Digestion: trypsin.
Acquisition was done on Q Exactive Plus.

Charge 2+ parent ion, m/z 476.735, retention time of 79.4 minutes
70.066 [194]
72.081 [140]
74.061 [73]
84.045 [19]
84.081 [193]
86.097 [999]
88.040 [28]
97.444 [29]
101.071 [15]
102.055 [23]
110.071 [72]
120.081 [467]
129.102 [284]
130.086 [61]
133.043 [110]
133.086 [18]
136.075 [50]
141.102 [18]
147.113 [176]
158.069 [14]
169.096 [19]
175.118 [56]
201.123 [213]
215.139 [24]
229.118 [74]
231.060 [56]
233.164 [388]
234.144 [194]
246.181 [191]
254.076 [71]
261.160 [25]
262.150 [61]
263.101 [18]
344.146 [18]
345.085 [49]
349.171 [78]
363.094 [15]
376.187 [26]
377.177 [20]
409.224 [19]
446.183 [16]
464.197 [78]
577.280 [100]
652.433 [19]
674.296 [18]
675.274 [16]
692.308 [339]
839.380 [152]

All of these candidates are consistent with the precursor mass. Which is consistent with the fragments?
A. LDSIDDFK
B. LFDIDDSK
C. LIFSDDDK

The answer is LFDIDDSK, option B. Number of matched b and y ions: 3 for A, 9 for B and 2 for C.

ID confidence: 0.99
Fragment annotation:
| m/z | ion |
|---|---|
| 147.113 | y1 |
| 234.144 | y2 |
| 349.171 | y3 |
| 464.197 | y4 |
| 577.280 | y5 |
| 692.308 | y6 |
| 839.380 | y7 |
| 261.160 | b2 |
| 376.187 | b3 |
| 129.102 | y1-H2O |
| 130.086 | y1-NH3 |
| 446.183 | y4-H2O |
| 674.296 | y6-H2O |
| 233.164 | a2 |
| 201.123 | int DI-CO |
| 229.118 | int DI |
| 231.060 | int DD |
| 263.101 | int FD |
| 344.146 | int DID |
| 84.081 | immonium K-NH3 |
| 86.097 | immonium L/I |
| 88.040 | immonium D |
| 120.081 | immonium F |